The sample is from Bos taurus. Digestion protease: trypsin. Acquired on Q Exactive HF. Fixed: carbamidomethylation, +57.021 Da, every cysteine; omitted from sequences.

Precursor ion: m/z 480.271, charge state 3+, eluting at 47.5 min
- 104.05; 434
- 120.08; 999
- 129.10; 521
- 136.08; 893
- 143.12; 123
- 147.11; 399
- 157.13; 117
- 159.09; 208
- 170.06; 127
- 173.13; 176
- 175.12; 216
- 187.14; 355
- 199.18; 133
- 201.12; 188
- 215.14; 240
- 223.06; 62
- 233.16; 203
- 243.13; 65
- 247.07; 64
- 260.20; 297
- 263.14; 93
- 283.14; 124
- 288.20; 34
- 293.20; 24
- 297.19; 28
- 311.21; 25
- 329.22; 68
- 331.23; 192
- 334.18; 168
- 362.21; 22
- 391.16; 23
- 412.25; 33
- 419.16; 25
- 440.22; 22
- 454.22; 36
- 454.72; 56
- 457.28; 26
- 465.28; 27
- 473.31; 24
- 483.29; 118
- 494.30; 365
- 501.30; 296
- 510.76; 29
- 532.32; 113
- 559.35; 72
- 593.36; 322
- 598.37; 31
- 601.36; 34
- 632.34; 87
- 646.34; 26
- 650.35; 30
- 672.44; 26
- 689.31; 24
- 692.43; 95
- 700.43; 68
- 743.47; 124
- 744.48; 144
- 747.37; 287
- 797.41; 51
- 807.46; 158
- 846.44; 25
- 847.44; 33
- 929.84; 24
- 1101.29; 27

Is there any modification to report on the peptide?
The answer is no.

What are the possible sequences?
KTVTAMDVVYALK - very strong, 99%

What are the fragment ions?
* 104.05 = imm. M
* 129.10 = y1-H2O
* 136.08 = imm. Y
* 147.11 = y1
* 173.13 = int. TV-CO
* 201.12 = int. TV
* 247.07 = int. MD
* 260.20 = y2
* 263.14 = int. VY
* 297.19 = y5 2+
* 311.21 = b3-H2O
* 329.22 = b3
* 331.23 = y3
* 334.18 = int. VYA
* 362.21 = int. VVY
* 412.25 = b4-H2O
* 419.16 = int. TAMD
* 473.31 = a5
* 483.29 = b5-H2O
* 494.30 = y4
* 501.30 = b5
* 593.36 = y5
* 632.34 = b6
* 692.43 = y6
* 747.37 = b7
* 807.46 = y7
* 846.44 = b8

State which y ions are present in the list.
y1, y2, y3, y4, y5, y6 and y7.